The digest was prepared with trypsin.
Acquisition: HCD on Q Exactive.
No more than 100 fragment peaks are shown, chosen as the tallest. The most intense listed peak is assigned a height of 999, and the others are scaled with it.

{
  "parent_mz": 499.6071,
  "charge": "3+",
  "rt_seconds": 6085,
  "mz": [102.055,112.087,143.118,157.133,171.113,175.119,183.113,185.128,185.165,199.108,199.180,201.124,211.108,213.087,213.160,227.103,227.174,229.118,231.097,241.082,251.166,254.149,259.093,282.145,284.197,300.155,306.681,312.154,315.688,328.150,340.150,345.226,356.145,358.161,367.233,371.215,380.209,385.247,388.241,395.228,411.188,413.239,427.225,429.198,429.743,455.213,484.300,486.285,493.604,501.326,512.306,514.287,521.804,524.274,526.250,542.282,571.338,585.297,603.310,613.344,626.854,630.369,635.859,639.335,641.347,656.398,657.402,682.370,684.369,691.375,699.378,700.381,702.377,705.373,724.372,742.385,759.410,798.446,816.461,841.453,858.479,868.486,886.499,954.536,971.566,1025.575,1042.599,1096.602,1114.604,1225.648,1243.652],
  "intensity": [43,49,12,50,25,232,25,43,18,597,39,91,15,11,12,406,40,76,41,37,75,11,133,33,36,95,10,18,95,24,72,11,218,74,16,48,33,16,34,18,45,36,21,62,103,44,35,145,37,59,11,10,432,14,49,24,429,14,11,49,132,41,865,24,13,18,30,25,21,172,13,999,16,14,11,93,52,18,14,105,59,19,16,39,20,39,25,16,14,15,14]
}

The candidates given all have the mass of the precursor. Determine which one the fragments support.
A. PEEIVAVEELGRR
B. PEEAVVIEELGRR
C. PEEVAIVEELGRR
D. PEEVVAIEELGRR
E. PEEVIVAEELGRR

C

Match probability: 0.99
Assignments: 175.119: y1, 388.241: y3, 501.326: y4, 251.166: y4²⁺, 630.369: y5, 315.688: y5²⁺, 759.410: y6, 380.209: y6²⁺, 858.479: y7, 429.743: y7²⁺, 971.566: y8, 486.285: y8²⁺, 1042.599: y9, 521.804: y9²⁺, 571.338: y10²⁺, 635.859: y11²⁺, 700.381: y12²⁺, 227.103: b2, 356.145: b3, 455.213: b4, 526.250: b5, 639.335: b6, 371.215: y3-NH3, 484.300: y4-NH3, 613.344: y5-NH3, 306.681: y5-H2O²⁺, 742.385: y6-NH3, 841.453: y7-NH3, 954.536: y8-NH3, 1025.575: y9-NH3, 626.854: y11-H2O²⁺, 691.375: y12-H2O²⁺, 199.108: a2, 328.150: a3, 493.604: p-H2O³⁺, 143.118: VA-CO internal, 157.133: AI-CO internal, 171.113: VA internal, 185.128: AI internal, 185.165: IV-CO internal, 201.124: EV-CO internal, 211.108: EV-H2O internal, 213.160: IV internal, 229.118: EV internal, 231.097: EE-CO internal, 241.082: EE-H2O internal, 259.093: EE internal, 282.145: EVA-H2O internal, 284.197: VAI internal, 300.155: EVA internal, 340.150: EEV-H2O internal, 358.161: EEV internal, 413.239: EVAI internal, 429.198: EEVA internal, 102.055: imm. E, 112.087: imm. R-NH3